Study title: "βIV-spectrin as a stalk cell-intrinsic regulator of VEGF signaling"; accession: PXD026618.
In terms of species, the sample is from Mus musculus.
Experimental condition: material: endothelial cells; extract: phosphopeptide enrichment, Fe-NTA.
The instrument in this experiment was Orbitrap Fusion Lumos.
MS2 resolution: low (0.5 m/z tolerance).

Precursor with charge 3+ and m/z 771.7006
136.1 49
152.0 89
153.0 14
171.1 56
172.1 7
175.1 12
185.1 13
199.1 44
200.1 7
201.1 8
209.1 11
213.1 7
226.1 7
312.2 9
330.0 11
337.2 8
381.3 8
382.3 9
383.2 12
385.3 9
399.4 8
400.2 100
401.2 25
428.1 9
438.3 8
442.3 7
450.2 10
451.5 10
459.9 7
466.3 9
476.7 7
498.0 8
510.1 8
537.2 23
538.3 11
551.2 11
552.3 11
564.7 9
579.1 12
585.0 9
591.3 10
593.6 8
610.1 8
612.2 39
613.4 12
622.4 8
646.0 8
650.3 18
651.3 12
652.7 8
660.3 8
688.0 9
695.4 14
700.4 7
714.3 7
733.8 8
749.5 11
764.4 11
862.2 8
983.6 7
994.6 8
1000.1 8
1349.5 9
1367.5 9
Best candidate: VVLSLQHAPDATSNST(ph)PDPQR
Match confidence: 85%
Other candidates: VVLSLQHAPDATSNS(ph)TPDPQR - 5%
These differ only in where the modification sits.
Elemental formula: C94H154N29O37P | Calculated monoisotopic mass: 2312.0798 Da | Mass error: +0.1 ppm | Share of listed intensity explained: 49% | Bond coverage: 9 of 20 | Protein match: Nuclear pore complex protein Nup98-Nup96 (Nup98, Q6PFD9) | Observed mass: 2312.080 Da
Interpreted peaks (top candidate): 152.0 -> y2++; 171.1 -> a2; 175.1 -> y1; 199.1 -> b2; 312.2 -> b3; 381.3 -> b4-H2O; 383.2 -> y3-NH3; 399.4 -> b4; 400.2 -> y3; 401.2 -> y3 isotope; 612.2 -> y5; 613.4 -> y5 isotope; 622.4 -> b6-H2O; 660.3 -> b13++; 695.4 -> y6-H3PO4; 733.8 -> y13++; 862.2 -> y7-H2O; 983.6 -> y9-H3PO4